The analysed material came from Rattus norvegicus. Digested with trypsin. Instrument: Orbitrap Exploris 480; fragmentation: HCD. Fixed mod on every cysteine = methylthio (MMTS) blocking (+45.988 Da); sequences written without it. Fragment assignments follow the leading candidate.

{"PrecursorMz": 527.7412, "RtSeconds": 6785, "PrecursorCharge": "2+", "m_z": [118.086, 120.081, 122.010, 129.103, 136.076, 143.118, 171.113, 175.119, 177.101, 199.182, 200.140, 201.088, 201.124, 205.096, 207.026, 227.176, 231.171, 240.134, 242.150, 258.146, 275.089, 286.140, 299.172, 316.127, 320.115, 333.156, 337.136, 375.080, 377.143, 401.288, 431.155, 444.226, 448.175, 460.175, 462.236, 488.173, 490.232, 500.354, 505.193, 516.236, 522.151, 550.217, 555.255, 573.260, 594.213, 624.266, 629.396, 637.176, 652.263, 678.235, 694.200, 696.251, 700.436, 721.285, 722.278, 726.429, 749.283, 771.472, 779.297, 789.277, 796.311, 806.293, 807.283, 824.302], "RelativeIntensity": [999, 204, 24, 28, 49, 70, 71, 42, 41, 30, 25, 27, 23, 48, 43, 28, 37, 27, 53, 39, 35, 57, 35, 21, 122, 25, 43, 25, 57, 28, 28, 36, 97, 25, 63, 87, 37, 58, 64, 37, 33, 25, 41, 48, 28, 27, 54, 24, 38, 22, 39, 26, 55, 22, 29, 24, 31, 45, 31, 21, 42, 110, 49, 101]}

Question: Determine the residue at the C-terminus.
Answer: V, valine.

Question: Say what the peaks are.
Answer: y1 +V = 118.086, y2 +I = 231.171, b2 +CG = 207.026, b3 +L = 320.115, b4 +Q = 448.175, b5 +G = 505.193, b6 +F = 652.263, b8 +DG = 824.302, b5-NH3 = 488.173, b7-H2O = 749.283, b8-H2O = 806.293, b8-NH3 = 807.283, a1 = 122.010, a6 = 624.266, a8 = 796.311, internal GL-CO = 143.118, internal GL = 171.113, internal GF-CO = 177.101, internal GF = 205.096, internal LQ = 242.150, internal DGI = 286.140, internal GLQ = 299.172, internal QGF = 333.156, imm F = 120.081

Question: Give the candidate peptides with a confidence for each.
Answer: CGLQGFDGIV (99%)